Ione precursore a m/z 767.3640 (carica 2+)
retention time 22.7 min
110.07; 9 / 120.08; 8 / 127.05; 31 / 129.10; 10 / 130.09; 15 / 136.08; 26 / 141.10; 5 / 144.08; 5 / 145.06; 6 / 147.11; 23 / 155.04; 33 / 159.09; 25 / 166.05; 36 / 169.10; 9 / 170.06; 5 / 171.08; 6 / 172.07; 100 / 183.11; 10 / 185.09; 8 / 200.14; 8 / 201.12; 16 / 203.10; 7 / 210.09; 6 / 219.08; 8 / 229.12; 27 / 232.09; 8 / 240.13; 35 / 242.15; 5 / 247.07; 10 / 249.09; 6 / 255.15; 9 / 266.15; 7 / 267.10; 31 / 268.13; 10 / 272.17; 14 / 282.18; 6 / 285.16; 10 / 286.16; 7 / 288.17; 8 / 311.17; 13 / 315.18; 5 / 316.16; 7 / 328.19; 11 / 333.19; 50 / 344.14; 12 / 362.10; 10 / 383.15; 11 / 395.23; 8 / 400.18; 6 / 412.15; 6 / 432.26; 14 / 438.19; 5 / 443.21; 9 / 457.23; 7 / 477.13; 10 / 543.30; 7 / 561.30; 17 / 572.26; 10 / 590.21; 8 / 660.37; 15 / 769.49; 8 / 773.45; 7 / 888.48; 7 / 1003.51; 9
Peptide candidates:
1) GNLDMDDIVQ(+0.98)VWK (0.99)
Mods: deamidation on Q10
Share of listed intensity explained: 57%
Bond coverage: 11 of 12
Observed mass: 1532.713 Da
Ion assignments: 129.10 = y1-H2O | 130.09 = y1-NH3 | 144.08 = a2 | 147.11 = y1 | 155.04 = b2-NH3 | 159.09 = Imm-W | 172.07 = b2 | 201.12 = int(LD-CO) | 219.08 = int(DM-CO) | 229.12 = int(LD) | 247.07 = int(DM) | 268.13 = b3-NH3 | 285.16 = b3 | 286.16 = int(VW) | 315.18 = y2-H2O | 316.16 = y2-NH3 | 328.19 = int(DIV) | 333.19 = y2 | 344.14 = int(DDI) | 362.10 = int(DMD) | 383.15 = b4-NH3 | 400.18 = b4 | 432.26 = y3 | 443.21 = int(DDIV) | 457.23 = int(DIVQ(+0.98)) | 477.13 = int(DMDD) | 561.30 = y4 | 660.37 = y5 | 773.45 = y6 | 888.48 = y7 | 1003.51 = y8

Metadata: Peptides were generated by digestion with trypsin. Run on Q Exactive, fragmented with HCD.